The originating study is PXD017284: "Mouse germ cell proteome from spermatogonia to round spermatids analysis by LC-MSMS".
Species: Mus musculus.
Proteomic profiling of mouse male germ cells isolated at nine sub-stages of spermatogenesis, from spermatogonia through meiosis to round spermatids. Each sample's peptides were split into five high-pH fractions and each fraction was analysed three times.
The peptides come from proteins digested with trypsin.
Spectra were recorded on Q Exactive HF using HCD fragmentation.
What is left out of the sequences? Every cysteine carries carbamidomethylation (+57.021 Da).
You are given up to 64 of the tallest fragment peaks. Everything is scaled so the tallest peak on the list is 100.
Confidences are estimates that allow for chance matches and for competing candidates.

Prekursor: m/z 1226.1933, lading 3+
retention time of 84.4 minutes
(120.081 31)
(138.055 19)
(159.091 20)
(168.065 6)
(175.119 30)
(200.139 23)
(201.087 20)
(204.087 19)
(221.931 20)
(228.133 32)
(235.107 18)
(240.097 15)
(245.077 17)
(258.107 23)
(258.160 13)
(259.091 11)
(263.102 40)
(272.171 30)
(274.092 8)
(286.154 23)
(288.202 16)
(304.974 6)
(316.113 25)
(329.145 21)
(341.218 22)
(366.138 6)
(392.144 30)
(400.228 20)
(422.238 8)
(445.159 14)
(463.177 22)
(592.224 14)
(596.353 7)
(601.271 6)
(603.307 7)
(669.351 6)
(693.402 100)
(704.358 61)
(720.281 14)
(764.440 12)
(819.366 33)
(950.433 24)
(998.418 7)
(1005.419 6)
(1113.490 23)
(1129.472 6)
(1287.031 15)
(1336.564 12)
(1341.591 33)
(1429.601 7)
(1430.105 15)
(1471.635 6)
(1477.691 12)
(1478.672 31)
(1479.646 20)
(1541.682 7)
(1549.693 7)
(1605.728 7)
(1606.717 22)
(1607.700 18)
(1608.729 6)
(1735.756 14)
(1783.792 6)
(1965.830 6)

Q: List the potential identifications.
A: FDEAEQVWVWEYETEEGAHDLYMDTGEEIR 0.99

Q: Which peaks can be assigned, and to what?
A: {"y1": 175.119, "y2": 288.202, "y5": 603.307, "y6": 704.358, "y8": 950.433, "y9": 1113.490, "y11": 1341.591, "y12": 1478.672, "y13": 1549.693, "y14": 1606.717, "y15": 1735.756, "y17": 1965.830, "y19^2": 1129.472, "y21^2": 1287.031, "y22^2": 1336.564, "y26^2": 1607.700, "b2": 263.102, "b3": 392.144, "b4": 463.177, "b5": 592.224, "b6": 720.281, "b7": 819.366, "b8": 1005.419, "b23^2": 1429.601, "a2": 235.107, "int QV-28": 200.139, "int EA": 201.087, "int QV": 228.133, "int EQ-18": 240.097, "int DE": 245.077, "int EQ": 258.107, "int VW-28": 258.160, "int EE": 259.091, "int VW": 286.154, "int DEA": 316.113, "int AEQ": 329.145, "int DEAE": 445.159, "int WVWE": 601.271, "imm. F": 120.081, "imm. W": 159.091, "b23^2+i": 1430.105}

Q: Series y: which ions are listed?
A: y1, y2, y5, y6, y8, y9, y11, y12, y13, y14, y15, y17, y19, y21, y22 and y26.

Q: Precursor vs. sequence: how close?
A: The calculated value is m/z 1226.1947, and the resulting error is -1.2 ppm.

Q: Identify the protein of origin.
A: DNA-directed RNA polymerase III subunit RPC8 (Polr3h, Q9D2C6), residues 120 to 149.

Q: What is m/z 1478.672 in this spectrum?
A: mz=1478.672; ion=y12; description=the last 12 residues (HDLYMDTGEEIR), charge 1+